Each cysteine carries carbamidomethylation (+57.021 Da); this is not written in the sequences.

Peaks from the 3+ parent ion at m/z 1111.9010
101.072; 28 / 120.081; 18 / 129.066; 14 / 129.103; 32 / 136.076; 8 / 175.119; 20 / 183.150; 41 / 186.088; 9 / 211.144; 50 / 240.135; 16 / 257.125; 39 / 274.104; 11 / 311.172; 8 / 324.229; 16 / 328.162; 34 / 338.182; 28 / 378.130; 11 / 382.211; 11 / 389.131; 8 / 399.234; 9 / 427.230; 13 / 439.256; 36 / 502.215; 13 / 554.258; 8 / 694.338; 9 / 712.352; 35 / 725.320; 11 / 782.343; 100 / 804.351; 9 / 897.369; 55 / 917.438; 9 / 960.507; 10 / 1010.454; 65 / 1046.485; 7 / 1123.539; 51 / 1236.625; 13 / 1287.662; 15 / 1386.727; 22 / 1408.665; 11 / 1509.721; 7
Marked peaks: {"y1 +R": 175.119, "y2 +Y": 338.182, "y4 +SE": 554.258, "y6 +GN": 725.320, "y7 +G": 782.343, "y8 +D": 897.369, "y9 +I": 1010.454, "y10 +I": 1123.539, "y11 +I": 1236.625, "y13 +GD": 1408.665, "y14 +T": 1509.721, "b2 +AG": 129.066, "b3 +Q": 257.125, "b4 +A": 328.162, "b5 +V": 427.230, "b8 +DDF": 804.351, "b9 +I": 917.438, "b10 +E": 1046.485, "b12 +KL": 1287.662, "b13 +V": 1386.727, "a2": 101.072, "a5": 399.234, "internal-PL-CO": 183.150, "internal-GQ": 186.088, "internal-PL": 211.144, "internal-DTG": 274.104, "internal-PLL": 324.229, "internal-DDF": 378.130, "internal-DTGD": 389.131, "internal-PLLD": 439.256, "Imm-F": 120.081, "Imm-Y": 136.076}
Peptide candidates:
1. AGQAVDDFIEKLVPLLDTGDIIIDGGNSEYR, 99%
Precursor mass error: +1.1 ppm | Share of listed intensity explained: 85% | Cleavages seen: 20 of 30 | From protein: 6-phosphogluconate dehydrogenase, decarboxylating (PGD, P52209) | Residues: 77-107 | Taxon: Homo sapiens | Residues whose order the peaks leave open: A1-G2, D6-F8, K11-L12, P14-D17, G19-D20, G26-N27, S28-E29

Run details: Source organism: Homo sapiens. Experimental condition: material: peripheral blood mononuclear cells; treatment: inflammatory stimulation; extract: cytoplasmic protein fraction; method: Q Exactive, shotgun LC-MS/MS. The protease here was trypsin. Fragmentation method: HCD.